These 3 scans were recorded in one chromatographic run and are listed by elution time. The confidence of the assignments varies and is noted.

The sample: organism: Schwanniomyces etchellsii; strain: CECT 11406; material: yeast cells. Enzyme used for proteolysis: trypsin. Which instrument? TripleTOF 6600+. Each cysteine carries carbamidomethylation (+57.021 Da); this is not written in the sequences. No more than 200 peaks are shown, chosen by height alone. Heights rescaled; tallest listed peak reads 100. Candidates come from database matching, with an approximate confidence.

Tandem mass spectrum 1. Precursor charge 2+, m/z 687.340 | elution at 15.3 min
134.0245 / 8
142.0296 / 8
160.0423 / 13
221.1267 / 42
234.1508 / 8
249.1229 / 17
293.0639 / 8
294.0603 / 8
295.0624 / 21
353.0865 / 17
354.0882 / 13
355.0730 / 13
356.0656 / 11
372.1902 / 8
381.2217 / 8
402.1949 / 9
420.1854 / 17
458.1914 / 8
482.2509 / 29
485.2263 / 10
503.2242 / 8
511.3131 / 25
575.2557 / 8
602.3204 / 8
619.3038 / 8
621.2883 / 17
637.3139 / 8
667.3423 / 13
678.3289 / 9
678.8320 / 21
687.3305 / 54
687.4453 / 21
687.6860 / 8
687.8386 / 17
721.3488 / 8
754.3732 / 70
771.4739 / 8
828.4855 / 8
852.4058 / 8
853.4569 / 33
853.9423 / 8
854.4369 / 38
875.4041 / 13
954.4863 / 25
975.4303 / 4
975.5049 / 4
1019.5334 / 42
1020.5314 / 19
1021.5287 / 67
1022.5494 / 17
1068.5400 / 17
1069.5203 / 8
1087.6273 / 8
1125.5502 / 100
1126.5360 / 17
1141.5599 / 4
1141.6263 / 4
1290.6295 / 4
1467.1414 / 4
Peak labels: y6 667.3423 | y7 754.3732 | y9 954.4863 | y10 1068.5400 | y11 1125.5502 | b2 249.1229 | b4 420.1854 | b5-H2O 503.2242 | a2 221.1267 | precursor-H2O(2+) 678.3289 | precursor-NH3(2+) 678.8320 | GNTV internal 372.1902 | NTVS internal 402.1949
Rank 1: TFGNTVSNATFSK
Est. probability: 0.99

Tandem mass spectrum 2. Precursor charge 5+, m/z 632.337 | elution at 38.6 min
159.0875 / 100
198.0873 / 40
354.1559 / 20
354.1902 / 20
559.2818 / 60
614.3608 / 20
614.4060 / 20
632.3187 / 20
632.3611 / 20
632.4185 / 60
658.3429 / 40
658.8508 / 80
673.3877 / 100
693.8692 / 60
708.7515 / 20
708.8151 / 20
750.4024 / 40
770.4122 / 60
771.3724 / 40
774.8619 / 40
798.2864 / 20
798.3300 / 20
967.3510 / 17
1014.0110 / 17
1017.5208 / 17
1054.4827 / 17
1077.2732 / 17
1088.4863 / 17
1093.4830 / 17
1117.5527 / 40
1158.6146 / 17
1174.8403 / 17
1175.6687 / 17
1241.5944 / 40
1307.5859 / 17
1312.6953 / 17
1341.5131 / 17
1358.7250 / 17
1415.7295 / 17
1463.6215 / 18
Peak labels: y7 673.3877 | y11 1158.6146 | y13 1358.7250 | b12 1117.5527 | b12(2+) 559.2818 | b14(2+) 658.3429 | b15(2+) 693.8692 | b16(2+) 750.4024
Rank 1: LPLVGGHEGAGEVVAIGENVTGWELGDLAGIK
Est. probability: 0.60

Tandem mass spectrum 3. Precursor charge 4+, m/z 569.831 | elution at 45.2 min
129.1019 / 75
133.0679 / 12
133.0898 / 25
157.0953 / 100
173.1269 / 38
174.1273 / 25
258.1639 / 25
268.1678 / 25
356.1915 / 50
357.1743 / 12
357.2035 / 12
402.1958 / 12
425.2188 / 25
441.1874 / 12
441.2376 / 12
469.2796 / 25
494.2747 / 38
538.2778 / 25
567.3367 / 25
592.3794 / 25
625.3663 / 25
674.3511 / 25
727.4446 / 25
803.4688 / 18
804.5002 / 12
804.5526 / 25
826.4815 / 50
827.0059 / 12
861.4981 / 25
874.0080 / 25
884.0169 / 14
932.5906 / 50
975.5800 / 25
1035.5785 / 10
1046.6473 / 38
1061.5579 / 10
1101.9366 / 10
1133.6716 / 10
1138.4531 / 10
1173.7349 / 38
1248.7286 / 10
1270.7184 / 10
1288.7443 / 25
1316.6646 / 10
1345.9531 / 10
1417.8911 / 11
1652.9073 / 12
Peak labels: y5 592.3794 | y8 932.5906 | y10 1173.7349 | y11 1288.7443 | y14(2+) 826.4815 | b2 157.0953 | b5 356.1915 | b8 625.3663 | y15-H2O(2+) 874.0080 | b7-H2O 494.2747 | a2 129.1019 | DQL internal 357.1743
Rank 1: GVAGAGVISLYDQLQVILFGKK
Est. probability: 0.90